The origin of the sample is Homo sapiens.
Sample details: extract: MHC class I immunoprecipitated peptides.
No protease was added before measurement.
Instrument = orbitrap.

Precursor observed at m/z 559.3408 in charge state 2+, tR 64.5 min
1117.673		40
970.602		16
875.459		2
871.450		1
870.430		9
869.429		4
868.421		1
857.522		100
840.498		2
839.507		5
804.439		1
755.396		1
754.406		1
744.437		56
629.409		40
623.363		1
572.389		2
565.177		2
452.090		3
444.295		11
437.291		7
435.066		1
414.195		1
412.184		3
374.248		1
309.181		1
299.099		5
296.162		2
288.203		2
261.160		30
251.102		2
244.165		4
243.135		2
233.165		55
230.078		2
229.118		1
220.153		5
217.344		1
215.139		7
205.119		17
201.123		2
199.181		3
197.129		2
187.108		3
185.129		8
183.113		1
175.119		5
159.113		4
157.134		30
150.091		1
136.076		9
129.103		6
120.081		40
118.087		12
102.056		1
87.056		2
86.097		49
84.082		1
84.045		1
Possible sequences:
1. FIIDGKGVLR: secure
Mods: none | Calculated mass: 1116.6655 Da | Precursor error: +1.4 ppm | Protein match: Peroxiredoxin-2 (PRDX2, P32119) | Residues: 130-139 | Neutral mass: 1116.667 Da | Stretches of unproven order: G7-V8
Fragment ions: 84.082 -> Imm-K-NH3; 86.097 -> Imm-L/I; 120.081 -> Imm-F; 175.119 -> y1+; 201.123 -> internal ID-CO; 229.118 -> internal ID; 233.165 -> a2+; 261.160 -> b2+; 288.203 -> y2+; 374.248 -> b3+; 444.295 -> y4+; 572.389 -> y5+; 629.409 -> y6+; 744.437 -> y7+; 839.507 -> y8-H2O+; 840.498 -> y8-NH3+; 857.522 -> y8+; 970.602 -> y9+; 1117.673 -> parent+